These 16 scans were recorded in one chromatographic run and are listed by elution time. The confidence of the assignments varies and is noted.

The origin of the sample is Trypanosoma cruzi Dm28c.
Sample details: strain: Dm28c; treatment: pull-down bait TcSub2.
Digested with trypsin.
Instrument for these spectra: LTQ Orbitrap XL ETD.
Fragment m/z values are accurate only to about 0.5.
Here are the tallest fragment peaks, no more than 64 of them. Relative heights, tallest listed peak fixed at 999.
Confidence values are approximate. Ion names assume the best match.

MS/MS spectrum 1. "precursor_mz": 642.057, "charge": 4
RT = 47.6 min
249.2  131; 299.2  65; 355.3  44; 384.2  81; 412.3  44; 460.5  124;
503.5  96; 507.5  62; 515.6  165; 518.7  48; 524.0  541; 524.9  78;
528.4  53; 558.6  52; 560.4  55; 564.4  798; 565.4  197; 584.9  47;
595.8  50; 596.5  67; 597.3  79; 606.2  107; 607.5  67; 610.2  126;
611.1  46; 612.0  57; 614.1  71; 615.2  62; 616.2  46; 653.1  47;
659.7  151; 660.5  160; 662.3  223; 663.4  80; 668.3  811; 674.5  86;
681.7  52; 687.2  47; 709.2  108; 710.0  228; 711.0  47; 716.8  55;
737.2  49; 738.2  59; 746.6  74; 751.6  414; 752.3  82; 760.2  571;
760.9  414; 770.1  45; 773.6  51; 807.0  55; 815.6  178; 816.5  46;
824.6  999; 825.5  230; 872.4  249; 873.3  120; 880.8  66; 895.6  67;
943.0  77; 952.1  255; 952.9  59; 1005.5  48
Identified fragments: 524.0 y10++; 564.4 y5; 565.4 y5 iso1; 610.2 y12++ or b10++; 668.3 b18+++; 674.5 y13++ or b11++; 710.0 y14++ or b12++; 751.6 b13-H2O++; 760.2 b13++; 952.1 b17++
Best candidate: (+26)-SIEM(ox)HHEQLAEATPGDNVGFNVK
Probability correct: 0.35

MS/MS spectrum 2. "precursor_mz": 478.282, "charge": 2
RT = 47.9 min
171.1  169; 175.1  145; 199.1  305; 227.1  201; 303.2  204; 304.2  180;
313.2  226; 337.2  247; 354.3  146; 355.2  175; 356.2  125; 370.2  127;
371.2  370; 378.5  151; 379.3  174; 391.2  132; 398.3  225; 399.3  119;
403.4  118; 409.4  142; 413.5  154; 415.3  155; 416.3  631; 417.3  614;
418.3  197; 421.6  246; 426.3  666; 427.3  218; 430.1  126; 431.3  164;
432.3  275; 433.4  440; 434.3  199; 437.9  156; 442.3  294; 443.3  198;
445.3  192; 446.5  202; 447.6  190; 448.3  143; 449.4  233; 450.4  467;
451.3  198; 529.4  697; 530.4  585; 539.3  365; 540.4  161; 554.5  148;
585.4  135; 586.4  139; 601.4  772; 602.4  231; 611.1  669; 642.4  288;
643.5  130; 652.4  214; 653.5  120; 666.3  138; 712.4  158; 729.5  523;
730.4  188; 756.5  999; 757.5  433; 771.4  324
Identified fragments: 175.1 y1; 199.1 a2; 227.1 b2; 304.2 y2; 337.2 b3-H2O; 355.2 b3; 417.3 y3; 418.3 y3 iso1; 426.3 b4; 427.3 b4 iso1; 530.4 y4; 539.3 b5; 540.4 b5 iso1; 601.4 y5; 602.4 y5 iso1; 652.4 b6; 653.5 b6 iso1; 712.4 y6-NH3; 729.5 y6; 730.4 y6 iso1
Best candidate: (+26)-LSQALIER
Probability correct: 0.80

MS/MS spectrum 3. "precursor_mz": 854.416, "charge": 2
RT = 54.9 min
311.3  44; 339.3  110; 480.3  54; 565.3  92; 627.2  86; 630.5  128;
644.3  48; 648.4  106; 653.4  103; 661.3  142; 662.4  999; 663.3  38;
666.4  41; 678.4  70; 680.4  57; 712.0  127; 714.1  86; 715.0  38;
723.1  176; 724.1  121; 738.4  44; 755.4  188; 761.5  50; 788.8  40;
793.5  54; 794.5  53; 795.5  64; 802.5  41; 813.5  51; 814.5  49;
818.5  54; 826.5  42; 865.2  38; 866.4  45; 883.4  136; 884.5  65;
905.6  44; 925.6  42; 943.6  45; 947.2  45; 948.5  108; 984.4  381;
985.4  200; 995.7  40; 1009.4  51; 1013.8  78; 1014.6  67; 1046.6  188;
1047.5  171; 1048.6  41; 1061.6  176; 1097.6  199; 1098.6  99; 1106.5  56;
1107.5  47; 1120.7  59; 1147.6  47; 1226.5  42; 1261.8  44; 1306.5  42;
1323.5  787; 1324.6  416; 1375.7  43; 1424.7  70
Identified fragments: 480.3 y4; 627.2 y5; 653.4 y11-H2O++; 662.4 y11++; 712.0 y12++; 738.4 y6-NH3; 755.4 y6; 865.2 y7-H2O; 866.4 y7-NH3; 883.4 y7; 884.5 y7 iso1; 984.4 y8; 985.4 y8 iso1; 1097.6 y9; 1098.6 y9 iso1; 1226.5 y10; 1306.5 y11-NH3; 1323.5 y11; 1324.6 y11 iso1; 1375.7 b12
Best candidate: (fo)-GLSVPELTQQM(ox)FDAK
Probability correct: 0.60
Lower-ranked matches: GLS(fo)VPELTQQM(ox)FDAK (0.30)

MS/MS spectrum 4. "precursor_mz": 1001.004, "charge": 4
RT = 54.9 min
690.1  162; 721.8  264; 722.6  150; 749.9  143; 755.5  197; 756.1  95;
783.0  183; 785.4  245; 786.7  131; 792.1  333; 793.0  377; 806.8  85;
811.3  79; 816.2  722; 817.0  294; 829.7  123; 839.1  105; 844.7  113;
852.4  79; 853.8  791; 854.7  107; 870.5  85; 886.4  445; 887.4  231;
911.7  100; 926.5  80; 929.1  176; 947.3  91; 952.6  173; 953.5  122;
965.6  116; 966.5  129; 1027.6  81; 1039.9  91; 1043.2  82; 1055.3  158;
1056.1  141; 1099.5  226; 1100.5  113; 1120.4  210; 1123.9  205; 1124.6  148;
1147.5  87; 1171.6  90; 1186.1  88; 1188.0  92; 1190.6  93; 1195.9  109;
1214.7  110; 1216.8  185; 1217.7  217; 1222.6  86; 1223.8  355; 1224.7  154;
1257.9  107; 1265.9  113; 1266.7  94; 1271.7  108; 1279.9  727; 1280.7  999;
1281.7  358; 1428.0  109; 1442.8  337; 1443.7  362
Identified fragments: 785.4 b14++; 816.2 b22+++; 829.7 y8; 853.8 b23+++; 886.4 y9; 887.4 y9 iso1; 966.5 b9-H2O; 1099.5 b10; 1100.5 b10 iso1; 1216.8 y23++; 1217.7 y12; 1223.8 b22++; 1279.9 b23++ or b36-H2O+++; 1442.8 y14
Best candidate: SELANAIREN(deam)GFEHPSEVQHQALPQAM(ox)LGADILAQAK
Probability correct: 0.70
Lower-ranked matches: SELAN(deam)AIRENGFEHPSEVQHQALPQAM(ox)LGADILAQAK (0.10)

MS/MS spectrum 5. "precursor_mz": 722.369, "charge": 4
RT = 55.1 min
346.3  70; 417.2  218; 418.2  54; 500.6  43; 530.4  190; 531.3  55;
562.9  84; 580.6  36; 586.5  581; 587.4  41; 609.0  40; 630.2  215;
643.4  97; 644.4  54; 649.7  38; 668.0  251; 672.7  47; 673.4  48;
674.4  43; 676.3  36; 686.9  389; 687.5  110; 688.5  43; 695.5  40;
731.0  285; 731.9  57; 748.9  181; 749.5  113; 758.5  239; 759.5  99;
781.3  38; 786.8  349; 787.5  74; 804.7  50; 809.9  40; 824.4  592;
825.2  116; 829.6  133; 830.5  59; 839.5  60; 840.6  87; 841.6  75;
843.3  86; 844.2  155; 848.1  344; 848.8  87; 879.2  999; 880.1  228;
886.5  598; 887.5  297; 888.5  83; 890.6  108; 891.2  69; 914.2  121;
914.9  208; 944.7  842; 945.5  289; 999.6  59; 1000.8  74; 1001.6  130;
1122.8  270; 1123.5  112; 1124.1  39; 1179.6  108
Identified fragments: 346.3 y3; 417.2 y4; 418.2 y4 iso1; 530.4 y5; 531.3 y5 iso1; 562.9 b15+++; 586.5 b16+++; 643.4 y6; 668.0 b18+++; 686.9 b19+++; 731.0 b13++; 748.9 b21+++; 758.5 y7; 759.5 y7 iso1; 786.8 b22+++; 824.4 b23+++; 829.6 y8; 830.5 y8 iso1; 848.1 b24+++; 879.2 b16++; 886.5 y9; 887.5 y9 iso1; 890.6 b25+++; 914.2 b26+++; 944.7 b17++; 999.6 y10; 1122.8 b21++
Best candidate: GFEHPSEVQHQALPQAMLGADILAQAK
Probability correct: 0.99
Source protein: RNA helicase (TCDM_04204, V5B1V6)

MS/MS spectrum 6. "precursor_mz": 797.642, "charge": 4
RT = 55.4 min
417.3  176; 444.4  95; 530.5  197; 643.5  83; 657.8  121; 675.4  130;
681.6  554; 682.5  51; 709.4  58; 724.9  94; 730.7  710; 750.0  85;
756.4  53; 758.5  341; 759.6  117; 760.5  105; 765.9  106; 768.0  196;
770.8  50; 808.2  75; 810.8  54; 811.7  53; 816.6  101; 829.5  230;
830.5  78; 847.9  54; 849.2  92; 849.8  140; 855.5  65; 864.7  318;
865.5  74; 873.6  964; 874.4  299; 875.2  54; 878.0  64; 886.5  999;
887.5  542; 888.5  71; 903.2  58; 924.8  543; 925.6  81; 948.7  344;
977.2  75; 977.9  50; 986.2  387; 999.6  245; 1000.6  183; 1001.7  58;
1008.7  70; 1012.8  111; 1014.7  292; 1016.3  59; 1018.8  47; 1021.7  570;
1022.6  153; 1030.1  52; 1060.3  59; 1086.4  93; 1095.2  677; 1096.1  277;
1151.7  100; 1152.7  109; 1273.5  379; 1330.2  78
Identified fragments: 417.3 y4; 530.5 y5; 643.5 y6; 657.8 b17+++; 681.6 b18+++; 730.7 b19+++; 756.4 b6; 758.5 y7; 759.6 y7 iso1; 768.0 b20+++; 829.5 y8; 830.5 y8 iso1; 849.2 b23+++; 873.6 b15++; 878.0 y17++; 886.5 y9; 887.5 y9 iso1; 924.8 b25+++; 986.2 b17++; 999.6 y10; 1000.6 y10 iso1; 1014.7 b28+++; 1021.7 b18++; 1060.3 y20++; 1095.2 b19++; 1151.7 b20++; 1273.5 b23++
Best candidate: (ac)-ENGFEHPSEVQHQALPQAM(ox)LGADILAQAK
Probability correct: 0.60

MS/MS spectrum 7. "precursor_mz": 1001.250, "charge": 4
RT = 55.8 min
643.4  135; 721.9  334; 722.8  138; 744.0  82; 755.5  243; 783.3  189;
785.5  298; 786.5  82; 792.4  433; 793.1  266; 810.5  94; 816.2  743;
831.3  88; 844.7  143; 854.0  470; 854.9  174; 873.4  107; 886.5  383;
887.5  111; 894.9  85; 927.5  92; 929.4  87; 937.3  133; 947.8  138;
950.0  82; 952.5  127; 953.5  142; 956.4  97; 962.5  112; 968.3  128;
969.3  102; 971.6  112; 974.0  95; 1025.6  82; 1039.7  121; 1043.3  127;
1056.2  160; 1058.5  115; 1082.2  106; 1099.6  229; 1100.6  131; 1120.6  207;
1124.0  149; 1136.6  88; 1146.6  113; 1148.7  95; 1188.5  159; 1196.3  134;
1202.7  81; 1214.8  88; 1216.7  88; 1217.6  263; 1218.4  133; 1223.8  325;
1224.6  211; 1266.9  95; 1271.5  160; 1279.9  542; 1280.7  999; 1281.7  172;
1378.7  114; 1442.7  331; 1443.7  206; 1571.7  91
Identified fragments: 643.4 y6; 721.9 y14++; 785.5 b14++; 792.4 b21+++; 816.2 b22+++; 854.0 b23+++; 886.5 y9; 887.5 y9 iso1; 968.3 y27+++; 1099.6 b10; 1100.6 b10 iso1; 1124.0 b20++; 1146.6 y11; 1214.8 b22-H2O++; 1216.7 y23++; 1217.6 y12; 1218.4 y12 iso1; 1223.8 b22++; 1279.9 b23++; 1442.7 y14; 1443.7 y14 iso1
Best candidate: SELANAIREN(deam)GFEHPSEVQHQALPQAM(ox)LGADILAQAK as its M+1 isotope
Probability correct: 0.70
Lower-ranked matches: SELAN(deam)AIRENGFEHPSEVQHQALPQAM(ox)LGADILAQAK as its M+1 isotope (0.10)

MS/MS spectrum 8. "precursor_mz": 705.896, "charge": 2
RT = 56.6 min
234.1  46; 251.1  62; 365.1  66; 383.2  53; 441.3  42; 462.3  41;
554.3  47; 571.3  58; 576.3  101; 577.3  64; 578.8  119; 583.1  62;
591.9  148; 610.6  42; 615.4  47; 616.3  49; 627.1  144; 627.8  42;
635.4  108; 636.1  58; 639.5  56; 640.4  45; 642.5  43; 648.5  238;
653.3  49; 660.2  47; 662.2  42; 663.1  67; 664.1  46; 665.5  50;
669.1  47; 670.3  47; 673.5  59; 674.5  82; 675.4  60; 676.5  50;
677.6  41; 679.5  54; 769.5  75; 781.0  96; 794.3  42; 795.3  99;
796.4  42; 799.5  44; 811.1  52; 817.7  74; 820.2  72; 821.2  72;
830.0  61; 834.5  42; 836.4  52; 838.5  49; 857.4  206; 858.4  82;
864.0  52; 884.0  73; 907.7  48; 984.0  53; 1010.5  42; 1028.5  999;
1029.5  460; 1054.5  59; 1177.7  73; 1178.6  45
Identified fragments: 234.1 y2; 365.1 b3-H2O; 383.2 b3; 578.8 y10++; 635.4 y11++; 836.4 b7; 1010.5 y9-H2O; 1028.5 y9; 1029.5 y9 iso1; 1177.7 b10; 1178.6 b10 iso1
Best candidate: (+26)-DLKPENLLLDSK
Probability correct: 0.65

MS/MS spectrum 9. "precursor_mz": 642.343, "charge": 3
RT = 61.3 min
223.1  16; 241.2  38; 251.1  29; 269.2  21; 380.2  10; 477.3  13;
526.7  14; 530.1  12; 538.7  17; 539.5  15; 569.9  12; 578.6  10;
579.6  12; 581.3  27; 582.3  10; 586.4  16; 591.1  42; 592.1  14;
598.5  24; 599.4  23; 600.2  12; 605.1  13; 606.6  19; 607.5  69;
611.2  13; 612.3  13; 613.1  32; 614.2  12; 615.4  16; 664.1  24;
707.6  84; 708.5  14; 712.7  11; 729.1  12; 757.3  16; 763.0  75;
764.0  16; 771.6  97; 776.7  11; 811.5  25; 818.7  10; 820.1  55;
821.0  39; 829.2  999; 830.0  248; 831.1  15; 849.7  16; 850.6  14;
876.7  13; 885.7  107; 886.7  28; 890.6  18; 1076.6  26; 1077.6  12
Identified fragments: 241.2 a2; 251.1 b2-H2O; 269.2 b2; 581.3 b5-H2O; 582.3 b5-H2O iso1; 598.5 y10-H2O++; 607.5 y10++; 664.1 y11++; 707.6 y12++; 771.6 y13++; 820.1 y14-H2O++; 829.2 y14++; 885.7 y15++; 1076.6 y9; 1077.6 y9 iso1
Best candidate: (ac)-LLDQSIHPQTIIEGYR
Probability correct: 0.40

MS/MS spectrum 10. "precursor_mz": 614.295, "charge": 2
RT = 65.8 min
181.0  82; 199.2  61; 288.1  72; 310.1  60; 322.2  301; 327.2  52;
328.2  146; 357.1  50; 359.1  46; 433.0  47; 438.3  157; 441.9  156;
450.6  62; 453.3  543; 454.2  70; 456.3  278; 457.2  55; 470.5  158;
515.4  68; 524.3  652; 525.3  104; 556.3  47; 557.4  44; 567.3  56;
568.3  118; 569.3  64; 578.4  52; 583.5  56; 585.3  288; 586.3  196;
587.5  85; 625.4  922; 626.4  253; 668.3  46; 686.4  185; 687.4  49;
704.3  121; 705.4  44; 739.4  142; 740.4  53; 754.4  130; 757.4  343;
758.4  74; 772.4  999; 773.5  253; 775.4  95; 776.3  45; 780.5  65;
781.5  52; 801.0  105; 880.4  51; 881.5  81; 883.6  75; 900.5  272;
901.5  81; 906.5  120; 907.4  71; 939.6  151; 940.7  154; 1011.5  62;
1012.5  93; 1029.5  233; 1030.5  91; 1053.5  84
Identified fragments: 199.2 b2; 310.1 b3-H2O; 322.2 y2; 328.2 b3; 438.3 b4-H2O; 441.9 y7-H2O++; 453.3 y3; 454.2 y3 iso1; 456.3 b4; 457.2 b4 iso1; 515.4 y8++; 524.3 y4; 525.3 y4 iso1; 585.3 b5-H2O; 625.4 y5; 626.4 y5 iso1; 686.4 b6-H2O; 704.3 b6; 705.4 b6 iso1; 754.4 y6-H2O; 757.4 b7-H2O; 772.4 y6; 773.5 y6 iso1; 775.4 b7; 776.3 b7 iso1; 900.5 y7; 901.5 y7 iso1; 906.5 b8; 907.4 b8 iso1; 1011.5 y8-H2O; 1012.5 y8-NH3; 1029.5 y8; 1030.5 y8 iso1; 1053.5 b9
Best candidate: (ac)-VGEQFTAMFR
Probability correct: 0.85

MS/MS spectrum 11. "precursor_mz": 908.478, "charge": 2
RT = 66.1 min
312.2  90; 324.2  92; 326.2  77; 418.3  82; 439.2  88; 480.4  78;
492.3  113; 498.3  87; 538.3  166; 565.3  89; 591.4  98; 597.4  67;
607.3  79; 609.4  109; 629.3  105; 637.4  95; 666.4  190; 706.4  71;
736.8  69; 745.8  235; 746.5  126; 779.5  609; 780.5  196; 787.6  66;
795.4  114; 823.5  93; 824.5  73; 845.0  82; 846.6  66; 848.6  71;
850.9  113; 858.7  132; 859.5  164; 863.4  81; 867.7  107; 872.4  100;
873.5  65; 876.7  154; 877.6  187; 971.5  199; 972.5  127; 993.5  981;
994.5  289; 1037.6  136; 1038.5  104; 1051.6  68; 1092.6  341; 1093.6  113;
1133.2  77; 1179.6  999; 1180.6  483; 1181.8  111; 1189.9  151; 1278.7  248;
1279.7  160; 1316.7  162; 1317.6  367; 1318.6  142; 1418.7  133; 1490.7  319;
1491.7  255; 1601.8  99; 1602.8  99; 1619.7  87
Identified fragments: 326.2 b3; 418.3 y4; 538.3 b5; 565.3 y5; 637.4 b6; 666.4 y6; 706.4 b7-H2O; 745.8 y14++; 779.5 y7; 780.5 y7 iso1; 795.4 a8; 823.5 b8; 993.5 y9; 994.5 y9 iso1; 1037.6 b10; 1038.5 b10 iso1; 1092.6 y10; 1093.6 y10 iso1; 1179.6 y11; 1180.6 y11 iso1; 1278.7 y12; 1279.7 y12 iso1; 1490.7 y14; 1491.7 y14 iso1; 1601.8 y15-H2O; 1619.7 y15
Best candidate: VPT(fo)PDVSVVDLTFTAAR
Probability correct: 0.45
Lower-ranked matches: (fo)-VPTPDVSVVDLTFTAAR (0.45)

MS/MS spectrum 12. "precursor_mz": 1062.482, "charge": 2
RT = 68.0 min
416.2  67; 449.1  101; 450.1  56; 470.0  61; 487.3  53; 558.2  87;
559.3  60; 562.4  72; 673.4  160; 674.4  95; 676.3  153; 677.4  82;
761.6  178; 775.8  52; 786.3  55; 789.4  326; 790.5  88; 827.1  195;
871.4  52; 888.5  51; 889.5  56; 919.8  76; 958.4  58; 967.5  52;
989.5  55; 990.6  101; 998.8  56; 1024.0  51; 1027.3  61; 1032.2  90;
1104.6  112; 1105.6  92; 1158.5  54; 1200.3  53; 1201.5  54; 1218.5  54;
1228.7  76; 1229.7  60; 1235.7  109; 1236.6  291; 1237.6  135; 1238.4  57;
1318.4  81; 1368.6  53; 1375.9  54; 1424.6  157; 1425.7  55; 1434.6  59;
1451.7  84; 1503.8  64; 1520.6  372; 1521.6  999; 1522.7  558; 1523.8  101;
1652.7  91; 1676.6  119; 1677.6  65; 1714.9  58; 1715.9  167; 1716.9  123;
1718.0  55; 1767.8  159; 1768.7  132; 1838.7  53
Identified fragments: 449.1 y4; 562.4 y5; 673.4 a8; 676.3 y6; 677.4 y6 iso1; 789.4 y7; 790.5 y7 iso1; 888.5 y8; 889.5 b10; 989.5 y9; 990.6 y19++; 1104.6 y10; 1105.6 y10 iso1; 1235.7 y11; 1236.6 b13; 1237.6 b13 iso1; 1503.8 y14-NH3; 1520.6 y14; 1714.9 b18-H2O; 1715.9 b18-NH3; 1716.9 b18-NH3 iso1
Best candidate: SGAAAS(fo)MPGMMDTVLNLGMNK
Probability correct: 0.50
Lower-ranked matches: (fo)-SGAAASMPGMMDTVLNLGMNK (0.20); S(fo)GAAASMPGMMDTVLNLGMNK (0.10)
Source protein: pyruvate, phosphate dikinase (TCDM_00696, V5BBD4)

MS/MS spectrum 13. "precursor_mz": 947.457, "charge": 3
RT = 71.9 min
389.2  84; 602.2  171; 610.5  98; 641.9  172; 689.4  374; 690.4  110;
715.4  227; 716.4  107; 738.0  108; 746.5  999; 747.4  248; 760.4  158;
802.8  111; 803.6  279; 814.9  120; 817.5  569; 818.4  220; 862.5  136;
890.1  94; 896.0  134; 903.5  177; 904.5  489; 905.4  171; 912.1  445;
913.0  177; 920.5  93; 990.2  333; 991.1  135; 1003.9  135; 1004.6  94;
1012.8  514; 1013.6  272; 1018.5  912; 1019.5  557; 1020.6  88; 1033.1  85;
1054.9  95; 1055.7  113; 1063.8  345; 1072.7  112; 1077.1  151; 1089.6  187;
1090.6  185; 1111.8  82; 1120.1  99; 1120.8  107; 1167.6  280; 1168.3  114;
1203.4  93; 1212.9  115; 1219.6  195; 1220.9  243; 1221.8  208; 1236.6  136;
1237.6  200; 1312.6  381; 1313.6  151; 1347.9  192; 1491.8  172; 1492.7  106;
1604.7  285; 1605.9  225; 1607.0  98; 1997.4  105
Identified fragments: 389.2 a4; 602.2 b6; 689.4 y6; 690.4 y6 iso1; 715.4 b7; 716.4 b7 iso1; 746.5 b13++; 760.4 y7; 802.8 b14++ or y22-H2O+++; 817.5 y8; 818.4 y8 iso1; 862.5 b8; 896.0 b16-H2O++; 904.5 y9; 905.4 y9 iso1; 912.1 y17++; 990.2 y18++; 1012.8 b18++; 1018.5 b9; 1019.5 b9 iso1; 1063.8 y19++; 1089.6 y11; 1120.1 y20++; 1212.9 y22++; 1219.6 y12-NH3 or b23++; 1236.6 y12; 1312.6 b24++; 1347.9 b25++; 1491.8 b13; 1492.7 b13 iso1; 1604.7 b14; 1605.9 b14 iso1
Best candidate: (fo)-AGPYGQIFRPDNFIFGQSGAGNNWAK
Probability correct: 0.80

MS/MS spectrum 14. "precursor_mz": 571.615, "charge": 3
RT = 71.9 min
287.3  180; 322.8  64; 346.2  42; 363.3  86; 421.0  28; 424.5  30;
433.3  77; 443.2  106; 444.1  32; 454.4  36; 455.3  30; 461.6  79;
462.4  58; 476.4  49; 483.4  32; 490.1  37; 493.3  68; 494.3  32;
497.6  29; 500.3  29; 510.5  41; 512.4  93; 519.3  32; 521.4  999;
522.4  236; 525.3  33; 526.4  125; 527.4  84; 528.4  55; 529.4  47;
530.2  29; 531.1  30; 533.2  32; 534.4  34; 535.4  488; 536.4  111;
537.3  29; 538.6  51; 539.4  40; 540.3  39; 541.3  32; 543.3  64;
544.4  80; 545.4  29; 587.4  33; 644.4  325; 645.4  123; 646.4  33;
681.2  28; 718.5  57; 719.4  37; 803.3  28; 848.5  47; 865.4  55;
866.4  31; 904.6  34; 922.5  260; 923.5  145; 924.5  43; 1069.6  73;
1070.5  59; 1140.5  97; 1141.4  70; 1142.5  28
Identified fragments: 287.3 y5++; 322.8 y6++; 346.2 y3-NH3; 363.3 y3; 476.4 y4; 526.4 b8-H2O++; 535.4 b8++; 587.4 b4; 644.4 y6; 645.4 y6 iso1; 718.5 b5; 848.5 y8; 865.4 b6; 866.4 b6 iso1; 922.5 b7; 923.5 b7 iso1; 1069.6 b8; 1070.5 b8 iso1; 1140.5 b9; 1141.4 b9 iso1
Best candidate: (ac)-LHFFMM(ox)GFAPLTSR
Probability correct: 0.45
Lower-ranked matches: (ac)-LHFFM(ox)MGFAPLTSR (0.40)

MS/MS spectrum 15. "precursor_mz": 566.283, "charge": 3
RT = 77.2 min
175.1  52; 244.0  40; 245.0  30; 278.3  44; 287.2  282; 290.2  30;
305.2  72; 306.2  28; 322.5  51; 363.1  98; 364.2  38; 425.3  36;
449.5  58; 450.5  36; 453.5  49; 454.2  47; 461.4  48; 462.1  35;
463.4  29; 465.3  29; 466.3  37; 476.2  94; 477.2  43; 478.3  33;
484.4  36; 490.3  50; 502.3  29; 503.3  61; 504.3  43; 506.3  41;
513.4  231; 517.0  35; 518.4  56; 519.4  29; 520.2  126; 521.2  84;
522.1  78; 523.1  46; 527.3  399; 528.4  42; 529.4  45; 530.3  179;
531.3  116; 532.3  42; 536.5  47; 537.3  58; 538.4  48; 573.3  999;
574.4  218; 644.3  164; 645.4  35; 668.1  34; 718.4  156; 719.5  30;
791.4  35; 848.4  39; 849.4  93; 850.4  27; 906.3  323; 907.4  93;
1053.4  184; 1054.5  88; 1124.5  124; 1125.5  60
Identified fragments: 175.1 y1; 287.2 y5++; 363.1 y3; 476.2 y4; 490.3 y9++; 520.2 y13+++; 527.3 b8++; 573.3 y5; 574.4 y5 iso1; 644.3 y6; 645.4 y6 iso1; 718.4 b12++ or b5; 791.4 y7; 848.4 y8; 849.4 b6; 850.4 b6 iso1; 906.3 b7; 907.4 b7 iso1; 1053.4 b8; 1054.5 b8 iso1; 1124.5 b9; 1125.5 b9 iso1
Best candidate: (+26)-LHFFM(ox)MGFAPLTSR
Probability correct: 0.75
Lower-ranked matches: (+26)-LHFFMM(ox)GFAPLTSR (0.10)

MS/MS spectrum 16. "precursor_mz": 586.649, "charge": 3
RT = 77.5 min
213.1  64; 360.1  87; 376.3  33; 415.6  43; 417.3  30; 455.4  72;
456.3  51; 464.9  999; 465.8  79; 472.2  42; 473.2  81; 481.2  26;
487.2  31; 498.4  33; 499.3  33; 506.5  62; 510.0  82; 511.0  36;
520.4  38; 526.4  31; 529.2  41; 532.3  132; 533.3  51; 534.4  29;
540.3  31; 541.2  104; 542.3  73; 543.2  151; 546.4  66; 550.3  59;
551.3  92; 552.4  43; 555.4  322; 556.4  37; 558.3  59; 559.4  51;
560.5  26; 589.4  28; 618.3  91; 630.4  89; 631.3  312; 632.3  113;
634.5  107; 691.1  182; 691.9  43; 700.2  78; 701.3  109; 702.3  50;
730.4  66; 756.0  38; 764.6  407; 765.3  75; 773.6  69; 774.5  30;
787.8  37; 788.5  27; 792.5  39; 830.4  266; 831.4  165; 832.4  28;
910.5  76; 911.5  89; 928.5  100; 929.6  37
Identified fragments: 213.1 b2; 360.1 b3; 417.3 y3; 464.9 y8++; 473.2 b4; 529.2 y9++; 532.3 y4; 533.3 y4 iso1; 555.4 b10-H2O++; 631.3 y5; 632.3 y5 iso1; 691.1 y12-H2O++; 701.3 b6; 702.3 b6 iso1; 730.4 y6; 764.6 y13-H2O++; 792.5 b14++; 830.4 b7; 928.5 y8; 929.6 y8 iso1
Best candidate: (ac)-AVFLDLEPTVVDEIR
Probability correct: 0.85